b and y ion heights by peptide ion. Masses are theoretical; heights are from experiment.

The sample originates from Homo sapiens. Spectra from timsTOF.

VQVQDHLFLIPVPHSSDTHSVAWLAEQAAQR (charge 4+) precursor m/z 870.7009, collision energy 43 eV
<peaks>
327.203 [34] <b3>
374.215 [73] <y3>
410.719 [39] <b7++>
445.252 [45] <y4>
570.288 [72] <b5>
645.864 [36] <b11++>
695.398 [42] <b12++>
702.353 [91] <y6>
773.390 [61] <y7>
820.431 [44] <b7>
886.474 [86] <y8>
899.486 [19] <b16++>
928.948 [54] <y17++>
967.500 [30] <b8>
997.477 [7] <y18++>
1072.553 [6] <y9>
1080.584 [21] <b9>
1095.538 [60] <y20++>
1119.569 [41] <b20++>
1143.591 [100] <y10>
1193.668 [52] <b10>
</peaks>

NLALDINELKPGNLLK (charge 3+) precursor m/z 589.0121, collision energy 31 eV
<peaks>
299.171 [58] <b3>
527.282 [25] <b5>
563.335 [53] <y10++>
619.877 [43] <y11++>
641.398 [30] <y6>
677.390 [51] <y12++>
733.932 [100] <y13++>
769.451 [47] <y14++>
769.493 [21] <y7>
882.577 [61] <y8>
1011.620 [47] <y9>
1125.663 [55] <y10>
1353.774 [29] <y12>
</peaks>

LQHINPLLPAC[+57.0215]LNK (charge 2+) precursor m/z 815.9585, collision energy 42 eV
<peaks>
379.209 [29] <b3>
492.293 [46] <b4>
606.336 [100] <b5>
702.360 [67] <y6>
703.389 [40] <b6>
815.444 [56] <y7>
816.473 [66] <b7>
929.557 [48] <b8>
1025.581 [6] <y9>
1026.609 [39] <b9>
1139.624 [33] <y10>
</peaks>

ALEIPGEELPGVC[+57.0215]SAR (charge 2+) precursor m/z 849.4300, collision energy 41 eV
<peaks>
314.171 [100] <b3>
493.219 [49] <y4>
524.308 [25] <b5>
649.309 [46] <y6>
746.361 [67] <y7>
839.415 [56] <b8>
859.445 [63] <y8>
952.499 [14] <b9>
988.488 [36] <y9>
1049.551 [17] <b10>
1174.552 [17] <y11>
1271.605 [18] <y12>
</peaks>